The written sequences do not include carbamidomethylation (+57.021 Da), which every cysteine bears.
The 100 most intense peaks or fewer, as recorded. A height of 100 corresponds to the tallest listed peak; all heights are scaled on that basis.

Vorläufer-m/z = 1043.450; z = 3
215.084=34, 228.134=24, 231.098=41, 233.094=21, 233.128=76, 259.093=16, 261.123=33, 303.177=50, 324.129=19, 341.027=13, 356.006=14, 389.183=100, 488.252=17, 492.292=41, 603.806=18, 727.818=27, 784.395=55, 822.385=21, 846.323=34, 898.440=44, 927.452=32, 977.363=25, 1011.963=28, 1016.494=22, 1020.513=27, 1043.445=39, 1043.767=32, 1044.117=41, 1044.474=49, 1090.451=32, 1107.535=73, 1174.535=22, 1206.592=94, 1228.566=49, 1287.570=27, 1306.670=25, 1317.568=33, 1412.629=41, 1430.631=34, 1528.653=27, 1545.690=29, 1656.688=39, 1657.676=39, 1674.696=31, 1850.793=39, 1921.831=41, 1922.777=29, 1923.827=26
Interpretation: MTEEEVEM[+15.9949]LVAGHEDSN[-17.0265]GCINYEAFVR
ID confidence: long shot, 35%
Not ruled out: none found
Precursor neutral mass: 3127.328 Da
Annotated peaks: 492.292 [y4]; 784.395 [y6 +YE]; 898.440 [y7 +N]; 1228.566 [y10 +GCI]; 1412.629 [y12 +SN[-17.0265]]; 1656.688 [y14 +ED]; 1850.793 [y16 +GH]; 1921.831 [y17 +A]; 233.094 [b2 +MT]; 215.084 [b2-H2O]; 977.363 [b8-H2O]; 1090.451 [b9-H2O]; 1317.568 [b12-H2O]; 727.818 [b13-H2O++]; 1043.445 [precursor+++]; 228.134 [internal VAG]; 324.129 [internal GHE]

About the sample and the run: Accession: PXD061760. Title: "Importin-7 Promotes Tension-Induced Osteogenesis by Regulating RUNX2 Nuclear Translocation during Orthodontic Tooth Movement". Sample species: Rattus norvegicus. Sample conditions: material: bone marrow mesenchymal stem cells (lysate); pull-down: anti-IPO7 antibody; extract: immunoprecipitate. The protease here was trypsin. Run on Q Exactive. The peak lists were processed by MaxQuant, which moves fragments of known charge to their 1+ m/z.